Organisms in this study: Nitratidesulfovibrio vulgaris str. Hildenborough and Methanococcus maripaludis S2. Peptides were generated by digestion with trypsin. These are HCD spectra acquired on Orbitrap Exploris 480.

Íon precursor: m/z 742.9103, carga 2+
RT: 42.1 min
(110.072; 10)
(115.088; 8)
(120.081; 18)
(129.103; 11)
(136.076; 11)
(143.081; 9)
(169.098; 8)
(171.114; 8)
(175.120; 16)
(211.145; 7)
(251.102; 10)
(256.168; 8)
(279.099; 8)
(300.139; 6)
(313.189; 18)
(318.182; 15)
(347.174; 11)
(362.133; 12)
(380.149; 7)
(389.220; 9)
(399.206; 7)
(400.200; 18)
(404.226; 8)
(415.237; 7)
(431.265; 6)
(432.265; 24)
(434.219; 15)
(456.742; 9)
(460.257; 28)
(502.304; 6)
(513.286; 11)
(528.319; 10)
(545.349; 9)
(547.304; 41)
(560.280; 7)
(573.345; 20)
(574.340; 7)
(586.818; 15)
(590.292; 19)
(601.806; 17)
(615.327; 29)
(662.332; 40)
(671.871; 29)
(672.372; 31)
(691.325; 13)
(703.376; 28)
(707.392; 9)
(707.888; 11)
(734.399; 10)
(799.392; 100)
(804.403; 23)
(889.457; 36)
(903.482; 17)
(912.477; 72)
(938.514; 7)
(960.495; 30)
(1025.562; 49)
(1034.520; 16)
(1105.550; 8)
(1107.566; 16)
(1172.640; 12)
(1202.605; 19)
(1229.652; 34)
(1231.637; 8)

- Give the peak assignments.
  {"immonium H": 110.072, "a(2)": 115.088, "immonium F": 120.081, "b(2)": 143.081, "y(1)": 175.120, "b(3)": 256.168, "b(4)": 313.189, "internal LGF": 318.182, "internal ALGF": 389.220, "y(7)²⁺": 400.200, "internal LGFL": 431.265, "a(5)": 432.265, "y(4)": 434.219, "y(8)²⁺": 456.742, "b(5)": 460.257, "y(9)²⁺": 513.286, "a(6)": 545.349, "y(5)": 547.304, "b(6)": 573.345, "y(10)²⁺": 586.818, "y(11)²⁺": 615.327, "y(6)": 662.332, "y(12)²⁺": 671.871, "y(12)²⁺+i": 672.372, "y(13)²⁺": 707.392, "y(13)²⁺+i": 707.888, "prec-NH3²⁺": 734.399, "y(7)": 799.392, "y(8)": 912.477, "b(9)": 938.514, "y(9)": 1025.562, "y(10)": 1172.640, "y(11)": 1229.652}

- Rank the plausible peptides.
  AALGFLLHDLGMAR
How sure: 99%
Likely interfering peptide: LGLPAMVLMENAAR [z=2] - b(2) 171.114, y(5) 560.280, y(6) 691.325, y(7) 804.403, y(8) 903.482, y(9) 1034.520, y(10) 1105.550, y(11) 1202.605